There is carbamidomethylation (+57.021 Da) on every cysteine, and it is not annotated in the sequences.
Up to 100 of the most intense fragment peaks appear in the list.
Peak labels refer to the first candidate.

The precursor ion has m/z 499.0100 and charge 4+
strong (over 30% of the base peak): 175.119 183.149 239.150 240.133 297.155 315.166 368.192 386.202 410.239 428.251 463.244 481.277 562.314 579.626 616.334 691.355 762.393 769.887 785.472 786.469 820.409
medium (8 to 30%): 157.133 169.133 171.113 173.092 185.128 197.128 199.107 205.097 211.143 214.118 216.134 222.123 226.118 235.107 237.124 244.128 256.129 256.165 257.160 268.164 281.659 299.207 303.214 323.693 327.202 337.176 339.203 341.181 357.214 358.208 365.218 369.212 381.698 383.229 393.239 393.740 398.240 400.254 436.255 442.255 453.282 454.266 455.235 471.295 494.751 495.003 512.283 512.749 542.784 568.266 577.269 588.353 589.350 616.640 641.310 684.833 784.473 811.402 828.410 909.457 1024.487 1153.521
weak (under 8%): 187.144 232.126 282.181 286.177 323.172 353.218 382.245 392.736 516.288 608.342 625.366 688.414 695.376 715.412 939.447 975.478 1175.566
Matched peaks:
| m/z | ion |
|---|---|
| 175.119 | y1 +R |
| 303.214 | y2 +K |
| 463.244 | y3 +C |
| 232.126 | y3^2 |
| 562.314 | y4 +V |
| 281.659 | y4^2 |
| 691.355 | y5 +E |
| 762.393 | y6 +A |
| 381.698 | y6^2 |
| 909.457 | y7 +F |
| 455.235 | y7^2 |
| 1024.487 | y8 +D |
| 512.749 | y8^2 |
| 1153.521 | y9 +E |
| 577.269 | y9^2 |
| 641.310 | y10^2 +K |
| 684.833 | y11^2 +S |
| 769.887 | y13^2 +GL |
| 820.409 | y14^2 +T |
| 579.626 | y15^3 +P |
| 257.160 | b2 +KQ |
| 512.283 | b5 +PTG |
| 625.366 | b6 +L |
| 542.784 | b10^2 |
| 568.266 | y9-18^2 |
| 811.402 | y14-18^2 |
| 239.150 | b2-18 |
| 240.133 | b2-17 |
| 608.342 | b6-17 |
| 695.376 | b7-17 |
| 494.751 | prec-17^4 |
| 256.129 | int PTG |
| 369.212 | int PTGL |
| 495.003 | prec-17^4 13C |
Top hit: KQPTGLSKEDFAEVCKR
Probability: 0.99
Could also be: none close
Elemental formula: C85H141N25O28S; Theoretical neutral mass: 1992.0099 Da; Error: +0.5 ppm; Source protein: Multiple myeloma tumor-associated protein 2 (MMTAG2, Q9BU76); Position in protein: 89-105; Protein's organism: Homo sapiens; Order taken from the database: K1-Q2

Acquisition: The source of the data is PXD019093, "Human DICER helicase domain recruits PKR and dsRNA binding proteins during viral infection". Sample origin: Homo sapiens. Immunoprecipitates were precipitated with methanol/ammonium acetate, reduced, alkylated and trypsin-digested. They were analysed by nanoLC-MS/MS on a C18 column (160 min gradient) on a Q Exactive Plus in positive-mode DDA (top 10), with spectral counting. Experimental condition: material: cell lysate; extract: anti-MYC control immunoprecipitation.